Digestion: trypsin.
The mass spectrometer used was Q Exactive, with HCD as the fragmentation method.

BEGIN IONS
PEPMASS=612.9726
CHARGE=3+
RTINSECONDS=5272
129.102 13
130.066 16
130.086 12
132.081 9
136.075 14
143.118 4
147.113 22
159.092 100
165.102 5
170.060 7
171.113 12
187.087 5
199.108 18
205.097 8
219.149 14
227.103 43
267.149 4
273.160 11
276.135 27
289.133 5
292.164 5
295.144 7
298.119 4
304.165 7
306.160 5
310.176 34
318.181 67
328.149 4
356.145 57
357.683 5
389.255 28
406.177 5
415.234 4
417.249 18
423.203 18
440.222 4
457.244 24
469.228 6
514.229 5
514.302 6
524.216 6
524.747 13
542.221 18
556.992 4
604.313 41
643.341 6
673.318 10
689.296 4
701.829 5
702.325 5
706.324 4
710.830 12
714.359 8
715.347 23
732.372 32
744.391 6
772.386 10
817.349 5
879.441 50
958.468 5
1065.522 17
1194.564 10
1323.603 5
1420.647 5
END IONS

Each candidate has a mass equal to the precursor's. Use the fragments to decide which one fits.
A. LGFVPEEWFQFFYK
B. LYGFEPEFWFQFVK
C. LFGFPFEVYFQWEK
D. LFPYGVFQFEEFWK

Answer: A (LGFVPEEWFQFFYK). The counts of b and y ions that match are 19 for A, 1 for B, 2 for C and 1 for D.

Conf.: 0.99
Peak identities: 129.102 y1-H2O, 130.086 y1-NH3, 136.075 Y immonium, 143.118 a2, 147.113 y1, 159.092 W immonium, 171.113 b2, 199.108 internal-PE-CO, 205.097 internal-GF, 227.103 internal-PE, 267.149 internal-FF-CO, 276.135 internal-FQ, 292.164 y2-H2O, 295.144 internal-FF, 304.165 internal-GFV, 310.176 y2, 318.181 b3, 356.145 internal-PEE, 389.255 a4, 417.249 b4, 423.203 internal-FQF, 440.222 y6 2+, 457.244 y3, 514.302 b5, 524.747 y7-NH3 2+, 542.221 internal-PEEW, 604.313 y4, 643.341 b6, 689.296 internal-PEEWF, 701.829 y10-H2O 2+, 702.325 y10-NH3 2+, 710.830 y10 2+, 715.347 y5-NH3, 732.372 y5, 744.391 a7, 772.386 b7, 817.349 internal-PEEWFQ, 879.441 y6, 958.468 b8, 1065.522 y7, 1194.564 y8, 1323.603 y9, 1420.647 y10